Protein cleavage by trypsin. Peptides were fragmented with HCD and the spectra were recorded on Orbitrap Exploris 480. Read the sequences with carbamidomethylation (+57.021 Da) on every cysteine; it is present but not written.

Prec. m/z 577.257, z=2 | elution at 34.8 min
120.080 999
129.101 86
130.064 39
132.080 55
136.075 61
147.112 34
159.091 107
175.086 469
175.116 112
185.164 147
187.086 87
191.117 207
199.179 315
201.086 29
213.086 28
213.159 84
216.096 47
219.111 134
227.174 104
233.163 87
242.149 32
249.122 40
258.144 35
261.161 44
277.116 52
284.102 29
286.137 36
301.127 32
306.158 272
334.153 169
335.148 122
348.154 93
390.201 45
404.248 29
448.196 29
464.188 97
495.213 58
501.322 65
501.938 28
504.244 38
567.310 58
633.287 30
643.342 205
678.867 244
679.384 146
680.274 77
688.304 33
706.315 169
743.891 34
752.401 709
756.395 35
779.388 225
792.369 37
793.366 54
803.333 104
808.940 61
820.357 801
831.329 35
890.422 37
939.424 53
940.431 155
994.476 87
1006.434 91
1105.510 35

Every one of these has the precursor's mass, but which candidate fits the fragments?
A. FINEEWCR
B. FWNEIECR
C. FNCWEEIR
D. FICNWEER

Option B, FWNEIECR.

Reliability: confident
Peak identities: 120.080 -> imm. F, 159.091 -> imm. W, 175.116 -> y1+, 306.158 -> a2+, 334.153 -> b2+, 335.148 -> y2+, 448.196 -> b3+, 464.188 -> y3+, 688.304 -> y5-H2O+, 706.315 -> y5+, 803.333 -> y6-NH3+, 820.357 -> y6+, 1006.434 -> y7+